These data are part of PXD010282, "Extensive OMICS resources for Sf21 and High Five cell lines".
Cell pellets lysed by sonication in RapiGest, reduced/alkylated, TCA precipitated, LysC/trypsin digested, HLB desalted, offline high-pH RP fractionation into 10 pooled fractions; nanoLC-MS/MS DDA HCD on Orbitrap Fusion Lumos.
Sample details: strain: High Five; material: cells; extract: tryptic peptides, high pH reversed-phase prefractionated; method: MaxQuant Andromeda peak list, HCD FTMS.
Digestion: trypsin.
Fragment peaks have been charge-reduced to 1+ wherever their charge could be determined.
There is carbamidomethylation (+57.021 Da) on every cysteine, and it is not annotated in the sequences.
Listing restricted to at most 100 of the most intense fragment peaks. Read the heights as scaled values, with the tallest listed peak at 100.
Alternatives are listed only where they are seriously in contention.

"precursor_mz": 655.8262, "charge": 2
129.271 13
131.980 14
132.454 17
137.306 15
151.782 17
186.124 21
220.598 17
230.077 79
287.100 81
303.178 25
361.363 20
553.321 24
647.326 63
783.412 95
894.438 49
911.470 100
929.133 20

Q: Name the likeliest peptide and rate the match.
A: NDGLQTEHIQR
ID confidence: 0.99

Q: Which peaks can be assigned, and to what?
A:
230.077 → b2+
287.100 → b3+
303.178 → y2+
553.321 → y4+
783.412 → y6+
894.438 → y7-NH3+
911.470 → y7+

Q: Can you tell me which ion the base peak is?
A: Peak at m/z 911.470, assigned y7+: the last 7 residues (QTEHIQR), charge 1+.

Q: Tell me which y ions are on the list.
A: y2, y4, y6 and y7.

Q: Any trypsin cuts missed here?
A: Missed sites: 0.

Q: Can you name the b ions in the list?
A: b2 and b3.